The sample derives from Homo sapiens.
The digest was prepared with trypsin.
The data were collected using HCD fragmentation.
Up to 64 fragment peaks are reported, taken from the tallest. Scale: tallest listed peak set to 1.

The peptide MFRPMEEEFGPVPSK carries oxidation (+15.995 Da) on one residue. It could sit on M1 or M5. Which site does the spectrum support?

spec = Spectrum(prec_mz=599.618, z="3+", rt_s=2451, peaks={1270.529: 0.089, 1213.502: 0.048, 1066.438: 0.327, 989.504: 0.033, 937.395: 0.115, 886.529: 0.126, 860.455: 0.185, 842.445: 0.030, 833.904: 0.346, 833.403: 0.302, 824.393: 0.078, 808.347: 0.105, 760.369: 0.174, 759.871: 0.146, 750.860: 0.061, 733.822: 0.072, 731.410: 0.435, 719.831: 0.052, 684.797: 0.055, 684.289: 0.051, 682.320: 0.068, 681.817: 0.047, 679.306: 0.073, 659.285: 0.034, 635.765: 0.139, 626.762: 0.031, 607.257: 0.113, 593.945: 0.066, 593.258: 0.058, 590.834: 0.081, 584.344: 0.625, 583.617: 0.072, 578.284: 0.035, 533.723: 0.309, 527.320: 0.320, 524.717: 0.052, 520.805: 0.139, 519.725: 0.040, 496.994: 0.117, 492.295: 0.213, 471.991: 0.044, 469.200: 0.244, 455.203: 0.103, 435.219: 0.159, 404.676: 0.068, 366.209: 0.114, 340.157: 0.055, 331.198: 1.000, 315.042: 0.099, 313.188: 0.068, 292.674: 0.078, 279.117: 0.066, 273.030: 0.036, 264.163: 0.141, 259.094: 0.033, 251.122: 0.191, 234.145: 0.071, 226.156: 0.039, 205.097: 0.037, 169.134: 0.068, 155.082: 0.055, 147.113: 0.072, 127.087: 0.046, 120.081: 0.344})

The site of modification is M5; the peptide is MFRPM(ox)EEEFGPVPSK. b3 at 435.219, y13²⁺ at 759.871 and y14²⁺ at 833.403: consistent with M5, not with M1.

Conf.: firm, 99%
Identified fragments: 331.198 -> y3, 584.344 -> y6, 731.410 -> y7, 833.904 -> y14²⁺ iso1, 120.081 -> immonium F, 1066.438 -> b8, 527.320 -> y5, 533.723 -> b8²⁺, 833.403 -> y14²⁺, 469.200 -> b7²⁺, 251.122 -> a2, 860.455 -> y8, 760.369 -> y13²⁺ iso1, 435.219 -> b3, 759.871 -> y13²⁺, 264.163 -> y5²⁺, 635.765 -> b10²⁺, 937.395 -> b7, 366.209 -> y7²⁺, 607.257 -> b9²⁺, 808.347 -> b6, 1270.529 -> b10, 292.674 -> y6²⁺, 824.393 -> y14-H2O²⁺, 679.306 -> b5, 147.113 -> y1, 733.822 -> b12²⁺, 234.145 -> y2, 313.188 -> y3-H2O, 404.676 -> b6²⁺, 682.320 -> y12²⁺ iso1, 593.945 -> p-NH3³⁺, 279.117 -> b2, 750.860 -> y13-H2O²⁺, 155.082 -> int(GP), 340.157 -> b5²⁺, 524.717 -> b8-H2O²⁺, 684.289 -> b11²⁺, 1213.502 -> b9, 681.817 -> y12²⁺, 127.087 -> int(GP-CO), 205.097 -> int(FG), 578.284 -> p-CH4SO³⁺, 989.504 -> y9, 259.094 -> int(EE), 626.762 -> b10-H2O²⁺, 842.445 -> y8-H2O